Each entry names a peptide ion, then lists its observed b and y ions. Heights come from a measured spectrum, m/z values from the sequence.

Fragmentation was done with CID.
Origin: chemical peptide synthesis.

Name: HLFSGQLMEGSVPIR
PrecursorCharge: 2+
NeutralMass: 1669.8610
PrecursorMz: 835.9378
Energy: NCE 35
n	m/z (Th)	I	ion
1	1420.725	1000	y13
2	1273.657	374	y12
3	1286.620	238	b12
4	888.461	233	y8
5	1186.625	225	y11
6	628.378	210	y6
7	1043.498	185	b9
8	385.256	181	y3
9	1001.545	173	y9
10	757.420	149	y7
11	783.415	127	b7
12	251.150	117	b2
13	914.455	98	b8
14	670.331	91	b6
15	1533.809	83	y14
16	1129.603	75	y10
17	1187.551	73	b11
18	398.219	66	b3
19	484.324	64	y4
20	1100.519	54	b10
21	1496.757	49	b14
22	767.408	47	y14^2
23	571.356	35	y5
24	485.251	30	b4
25	542.272	26	b5
26	643.814	17	b12^2
27	710.866	17	y13^2
28	593.816	14	y11^2
29	392.211	10	b7^2
30	637.332	8	y12^2
31	288.203	8	y2
32	1383.673	6	b13
33	594.279	4	b11^2
34	748.882	4	b14^2
35	522.253	3	b9^2
36	565.305	2	y10^2
37	379.214	2	y7^2
38	692.340	1	b13^2

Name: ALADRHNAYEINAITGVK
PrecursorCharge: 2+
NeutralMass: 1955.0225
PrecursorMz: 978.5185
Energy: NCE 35
n	m/z (Th)	I	ion
1	720.355	1000	b13^2
2	793.426	697	y14^2
3	855.932	695	b16^2
4	905.466	694	b17^2
5	684.836	455	b12^2
6	1552.787	400	b14
7	1141.538	362	b10
8	1439.703	340	b13
9	776.897	322	b14^2
10	1429.743	275	y13
11	404.250	256	y4
12	1254.623	255	b11
13	815.499	220	y8
14	1012.496	206	b9
15	849.433	205	b8
16	702.414	204	y7
17	944.541	201	y9
18	1368.666	198	b12
19	827.421	194	b15^2
20	778.395	182	b7
21	588.372	175	y6
22	1178.642	133	y11
23	627.815	130	b11^2
24	1107.604	122	y10
25	571.273	119	b10^2
26	943.000	116	y17^2
27	1653.834	109	b15
28	527.294	106	b5
29	303.203	100	y3
30	1292.684	97	y12
31	886.458	84	y16^2
32	1710.856	67	b16
33	1809.924	46	b17
34	646.846	35	y12^2
35	664.353	32	b6
36	506.752	22	b9^2
37	371.193	20	b4
38	589.824	19	y11^2
39	1700.871	9	y15
40	517.334	7	y5
41	554.306	6	y10^2
42	1585.844	6	y14

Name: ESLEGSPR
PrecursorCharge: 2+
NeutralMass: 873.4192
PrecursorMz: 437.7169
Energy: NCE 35
n	m/z (Th)	I	ion
1	416.225	1000	y4
2	272.172	450	y2
3	545.268	299	y5
4	329.680	166	y6^2
5	330.166	166	b3
6	359.204	152	y3
7	658.352	75	y6
8	459.209	69	b4
9	273.138	65	y5^2
10	217.082	23	b2
11	175.119	16	y1
12	603.262	11	b6
13	373.196	11	y7^2
14	516.230	8	b5
15	745.384	6	y7
16	700.315	2	b7
17	208.616	1	y4^2

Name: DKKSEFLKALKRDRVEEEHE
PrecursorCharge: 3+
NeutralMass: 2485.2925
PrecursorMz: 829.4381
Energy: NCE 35
n	m/z (Th)	I	ion
1	1058.045	1000	y17^2
2	1122.093	716	y18^2
3	780.449	249	b13^2
4	1014.529	165	y16^2
5	950.008	159	y15^2
6	771.316	145	y6
7	1101.598	105	b18^2
8	1037.076	92	b17^2
9	927.417	79	y7
10	755.884	75	y12^2
11	819.932	61	y13^2
12	876.474	55	y14^2
13	972.555	47	b16^2
14	722.935	31	b12^2
15	1170.127	28	b19^2
16	735.367	22	b6
17	543.205	20	y4
18	1042.444	19	y8
19	663.823	16	y10^2
20	372.224	15	b3
21	285.119	14	y2
22	464.212	12	y7^2
23	720.365	12	y11^2
24	858.499	12	b14^2
25	908.034	12	b15^2
26	976.546	12	b8
27	672.247	11	y5
28	459.256	10	b4
29	521.725	10	y8^2
30	414.162	10	y3
31	588.299	9	b5
32	1160.667	8	b10
33	599.776	8	y9^2
34	244.129	8	b2
35	1047.583	7	b9
36	848.451	5	b7
37	1198.545	3	y9
38	1559.890	2	b13
39	1288.762	2	b11
40	1444.863	2	b12
41	272.106	2	y4^2
42	524.295	2	b9^2
43	386.161	2	y6^2
44	368.187	1	b6^2
45	1326.640	1	y10
46	1186.140	1	y19^2
47	1510.761	1	y12
48	1815.060	1	b15
49	1439.724	1	y11

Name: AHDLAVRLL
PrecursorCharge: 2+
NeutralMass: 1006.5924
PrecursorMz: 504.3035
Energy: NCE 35
n	m/z (Th)	I	ion
1	438.756	1000	b8^2
2	799.504	785	y7
3	209.103	417	b2
4	468.785	307	y8^2
5	684.477	289	y6
6	571.393	259	y5
7	324.130	212	b3
8	382.214	151	b7^2
9	437.214	135	b4
10	876.505	130	b8
11	401.287	119	y3
12	607.320	79	b6
13	500.355	55	y4
14	763.421	47	b7
15	245.186	20	y2
16	508.251	8	b5
17	219.111	3	b4^2
18	304.164	1	b6^2
19	936.562	1	y8
20	254.629	1	b5^2

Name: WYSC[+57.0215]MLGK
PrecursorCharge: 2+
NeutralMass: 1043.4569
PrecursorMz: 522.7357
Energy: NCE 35
n	m/z (Th)	I	ion
1	695.321	1000	y6
2	350.150	232	b2
3	858.385	105	y7
4	204.134	48	y2
5	608.289	45	y5
6	841.337	42	b6
7	437.182	32	b3
8	317.218	27	y3
9	448.259	18	y4
10	898.359	11	b7
11	728.253	10	b5
12	597.213	4	b4
13	348.164	3	y6^2
14	304.648	2	y5^2
15	429.696	1	y7^2
16	147.113	1	y1

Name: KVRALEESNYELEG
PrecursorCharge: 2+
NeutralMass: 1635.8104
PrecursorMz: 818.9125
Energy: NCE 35
n	m/z (Th)	I	ion
1	781.396	1000	b13^2
2	716.875	720	b12^2
3	660.333	277	b11^2
4	697.436	88	b6
5	826.478	84	b7
6	1319.659	82	b11
7	1190.616	76	b10
8	595.812	59	b10^2
9	1027.553	54	b9
10	811.347	46	y7
11	568.393	39	b5
12	940.389	26	y8
13	913.510	23	b8
14	1432.743	21	b12
15	318.166	18	y3
16	610.272	14	y5
17	384.272	14	b3
18	1069.432	12	y9
19	514.280	12	b9^2
20	1409.654	12	y12
21	1508.723	11	y13
22	455.309	9	b4
23	447.209	8	y4
24	705.331	8	y12^2
25	1253.553	7	y11
26	457.259	5	b8^2
27	1182.516	1	y10
28	413.743	1	b7^2

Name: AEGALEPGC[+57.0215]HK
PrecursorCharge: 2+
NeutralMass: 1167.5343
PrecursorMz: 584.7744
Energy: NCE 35
n	m/z (Th)	I	ion
1	598.277	1000	y5
2	484.735	508	y9^2
3	727.319	348	y6
4	840.403	332	y7
5	571.272	252	b6
6	968.462	154	y9
7	258.108	111	b3
8	1022.436	110	b10
9	501.224	103	y4
10	549.256	99	y10^2
11	442.230	81	b5
12	456.224	68	y8^2
13	329.146	60	b4
14	201.087	57	b2
15	420.705	48	y7^2
16	284.172	43	y2
17	511.722	42	b10^2
18	444.202	42	y3
19	911.440	29	y8
20	885.377	27	b9
21	725.346	22	b8
22	364.163	12	y6^2
23	668.325	12	b7

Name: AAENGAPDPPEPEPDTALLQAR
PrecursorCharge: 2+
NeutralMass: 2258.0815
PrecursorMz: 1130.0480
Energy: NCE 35
n	m/z (Th)	I	ion
1	1533.791	1000	y14
2	1210.643	618	y11
3	984.547	397	y9
4	1049.453	361	b11
5	726.305	360	b8
6	1113.590	312	y10
7	937.468	307	y18^2
8	514.226	249	b6
9	1745.870	216	y16
10	1275.549	153	b13
11	772.468	143	y7
12	1094.529	112	y21^2
13	1816.908	103	y17
14	487.299	103	y4
15	600.383	87	y5
16	908.957	69	y17^2
17	374.215	58	y3
18	1436.738	55	y13
19	671.420	52	y6
20	1487.629	43	b15
21	1339.685	36	y12
22	1772.797	36	b18
23	887.495	32	y8
24	920.411	31	b10
25	1885.881	26	b19
26	1873.929	25	y18
27	1648.818	24	y15
28	1659.713	21	b17
29	443.188	21	b5
30	1588.676	16	b16
31	611.278	13	b7
32	823.358	10	b9
33	1372.602	9	b14
34	1146.506	3	b12
35	386.167	2	b4

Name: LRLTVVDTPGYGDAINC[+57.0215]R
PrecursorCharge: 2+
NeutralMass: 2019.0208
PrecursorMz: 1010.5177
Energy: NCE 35
n	m/z (Th)	I	ion
1	797.488	1000	b7
2	1223.547	795	y11
3	1387.722	399	b13
4	633.314	346	y5
5	1025.447	123	y9
6	1122.500	110	y10
7	968.425	70	y8
8	898.536	64	b8
9	1338.574	60	y12
10	682.461	40	b6
11	1437.643	35	y13
12	953.976	29	y17^2
13	1215.673	24	b11
14	449.193	24	y3
15	1458.759	24	b14
16	748.341	23	y6
17	923.462	21	b17^2
18	562.277	21	y4
19	1750.843	20	y16
20	1571.843	18	b15
21	805.362	18	y7
22	583.393	18	b5
23	1052.610	18	b10
24	1845.916	18	b17
25	1272.695	15	b12
26	875.925	15	y16^2
27	1536.711	12	y14
28	819.383	11	y15^2
29	1637.759	11	y15
30	1685.886	10	b16
31	513.227	9	y9^2
32	694.364	8	b13^2
33	484.324	7	b4
34	786.425	7	b15^2
35	335.150	6	y2
36	719.325	6	y13^2
37	608.340	5	b11^2
38	383.277	4	b3
39	612.277	4	y11^2
40	498.298	2	b9^2
41	526.809	2	b10^2

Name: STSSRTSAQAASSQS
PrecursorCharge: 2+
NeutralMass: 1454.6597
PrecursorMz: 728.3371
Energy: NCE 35
n	m/z (Th)	I	ion
1	1048.502	1000	b11
2	675.816	853	b14^2
3	906.428	486	b9
4	977.465	441	b10
5	1135.534	391	b12
6	778.369	252	b8
7	550.247	241	y6
8	1222.566	204	b13
9	408.173	173	y4
10	620.300	163	b6
11	568.271	159	b12^2
12	678.305	146	y7
13	634.297	117	y13^2
14	479.210	111	y5
15	524.755	105	b11^2
16	707.332	75	b7
17	321.140	70	y3
18	611.787	65	b13^2
19	519.252	59	b5
20	234.108	52	y2
21	749.342	41	y8
22	937.422	38	y10
23	489.236	32	b10^2
24	836.374	29	y9
25	590.781	15	y12^2
26	1093.523	15	y11
27	1180.555	12	y12
28	684.821	12	y14^2
29	1267.587	9	y13
30	354.170	7	b7^2
31	453.717	4	b9^2
32	363.151	2	b4
33	547.265	1	y11^2
34	1350.624	1	b14
35	276.119	1	b3

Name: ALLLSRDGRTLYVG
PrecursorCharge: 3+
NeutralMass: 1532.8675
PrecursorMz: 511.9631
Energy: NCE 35
n	m/z (Th)	I	ion
1	680.391	1000	b12^2
2	729.925	951	b13^2
3	675.380	429	y12^2
4	598.859	153	b11^2
5	618.838	110	y11^2
6	185.128	51	b2
7	562.296	49	y10^2
8	175.108	39	y2
9	654.430	25	b6
10	298.213	24	b3
11	338.171	23	y3
12	411.297	21	b4
13	491.793	17	b9^2
14	498.329	12	b5
15	383.216	10	y7^2
16	327.719	9	b6^2
17	880.452	6	y8
18	385.232	5	b7^2
19	518.780	4	y9^2
20	765.425	4	y7
21	826.478	4	b8
22	769.457	4	b7
23	542.317	3	b10^2
24	552.303	3	y5
25	708.404	1	y6

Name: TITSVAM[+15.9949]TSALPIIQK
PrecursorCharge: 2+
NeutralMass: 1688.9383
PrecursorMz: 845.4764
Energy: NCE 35
n	m/z (Th)	I	ion
1	598.392	1000	y5
2	1092.561	319	b11
3	1188.666	283	y11
4	711.476	223	y6
5	869.545	158	y8
6	388.255	158	y3
7	1302.697	154	b13
8	782.513	133	y7
9	1189.613	126	b12
10	738.411	125	y14^2
11	1117.629	116	y10
12	970.593	116	y9
13	1415.781	86	b14
14	979.477	79	b10
15	821.407	57	b8
16	1543.840	50	b15
17	275.171	32	y2
18	502.287	32	b5
19	720.360	25	b7
20	908.439	24	b9
21	687.887	24	y13^2
22	594.836	24	y11^2
23	1287.734	23	y12
24	1374.766	17	y13
25	573.324	16	b6
26	559.318	14	y10^2
27	501.340	13	y4
28	316.187	11	b3
29	1475.814	7	y14
30	403.219	5	b4
31	794.953	4	y15^2
32	435.276	1	y8^2

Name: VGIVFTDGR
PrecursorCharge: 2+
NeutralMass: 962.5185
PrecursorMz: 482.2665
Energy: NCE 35
n	m/z (Th)	I	ion
1	595.283	1000	y5
2	694.352	698	y6
3	369.250	359	b4
4	270.181	343	b3
5	448.215	286	y4
6	516.318	149	b5
7	404.222	125	y7^2
8	347.167	91	y3
9	232.140	79	y2
10	864.457	62	y8
11	807.436	61	y7
12	732.393	61	b7
13	432.732	40	y8^2
14	617.366	33	b6
15	157.097	15	b2
16	175.119	5	y1
17	298.145	3	y5^2
18	789.414	2	b8